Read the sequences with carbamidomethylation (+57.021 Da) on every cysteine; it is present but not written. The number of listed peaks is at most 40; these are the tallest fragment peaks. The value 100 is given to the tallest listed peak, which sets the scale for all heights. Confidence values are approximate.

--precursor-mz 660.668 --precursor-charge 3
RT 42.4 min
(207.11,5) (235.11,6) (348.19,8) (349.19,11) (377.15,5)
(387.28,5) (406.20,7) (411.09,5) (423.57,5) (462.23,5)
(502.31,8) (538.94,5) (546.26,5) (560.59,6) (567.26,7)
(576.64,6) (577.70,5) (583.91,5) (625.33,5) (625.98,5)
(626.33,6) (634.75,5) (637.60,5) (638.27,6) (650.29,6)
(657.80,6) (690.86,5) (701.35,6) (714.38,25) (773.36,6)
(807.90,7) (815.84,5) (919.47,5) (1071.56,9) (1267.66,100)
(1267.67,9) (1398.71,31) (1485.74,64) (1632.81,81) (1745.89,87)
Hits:
1) SFLFSMPVGGKDPDDVLR	0.99
Modifications: none
Bonds covered: 9 of 17
Protein: DNA primase (dnaG, A0A0H3CCD7)
Location: 337-354
Fragment annotation:
207.11 → a2
235.11 → b2
348.19 → b3
387.28 → y3
406.20 → y7-H2O++
502.31 → y4
625.33 → y12-H2O++
690.86 → y13-H2O++
714.38 → y6
807.90 → y15-H2O++
1071.56 → y10
1267.66 → y12
1398.71 → y13
1485.74 → y14
1632.81 → y15
1745.89 → y16

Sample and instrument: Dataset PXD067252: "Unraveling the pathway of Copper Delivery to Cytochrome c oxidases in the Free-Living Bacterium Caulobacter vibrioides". Organism of origin: Caulobacter vibrioides NA1000. Conditions of this sample: strain: NA1000; material: whole cells. Proteolysis: trypsin. Mass spectrometer: timsTOF Pro.